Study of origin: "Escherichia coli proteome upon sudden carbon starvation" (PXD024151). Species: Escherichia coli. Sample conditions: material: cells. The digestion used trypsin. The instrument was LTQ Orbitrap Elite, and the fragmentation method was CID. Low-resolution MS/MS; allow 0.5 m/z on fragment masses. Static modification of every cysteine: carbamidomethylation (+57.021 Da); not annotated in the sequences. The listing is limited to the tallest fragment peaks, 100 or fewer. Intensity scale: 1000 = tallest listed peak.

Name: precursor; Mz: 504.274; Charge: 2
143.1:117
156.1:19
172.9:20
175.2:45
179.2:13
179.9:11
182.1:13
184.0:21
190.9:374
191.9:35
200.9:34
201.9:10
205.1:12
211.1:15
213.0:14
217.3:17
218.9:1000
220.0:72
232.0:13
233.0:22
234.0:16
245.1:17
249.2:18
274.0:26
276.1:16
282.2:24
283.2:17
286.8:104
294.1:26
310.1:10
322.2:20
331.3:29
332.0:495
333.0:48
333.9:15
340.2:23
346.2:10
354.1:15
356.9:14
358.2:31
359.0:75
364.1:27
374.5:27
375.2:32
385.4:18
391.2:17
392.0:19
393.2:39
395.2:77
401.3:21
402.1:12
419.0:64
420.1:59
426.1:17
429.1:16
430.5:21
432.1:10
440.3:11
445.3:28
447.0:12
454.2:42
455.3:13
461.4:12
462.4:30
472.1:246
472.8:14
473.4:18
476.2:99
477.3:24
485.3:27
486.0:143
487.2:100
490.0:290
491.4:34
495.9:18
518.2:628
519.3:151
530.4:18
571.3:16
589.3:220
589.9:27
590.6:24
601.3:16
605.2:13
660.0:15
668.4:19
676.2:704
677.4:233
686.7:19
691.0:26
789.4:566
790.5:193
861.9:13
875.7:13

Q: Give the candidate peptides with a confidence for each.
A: SMISAPVFR
Match confidence: near certain

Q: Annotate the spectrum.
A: 190.9 is a2, 200.9 is b2-H2O, 218.9 is b2, 322.2 is y2, 332.0 is b3, 395.2 is y7(2+), 419.0 is b4, 472.1 is b5-H2O, 490.0 is b5, 518.2 is y4, 519.3 is y4 iso1, 589.3 is y5, 676.2 is y6, 677.4 is y6 iso1, 789.4 is y7, 790.5 is y7 iso1

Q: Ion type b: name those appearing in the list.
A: b2, b3, b4 and b5.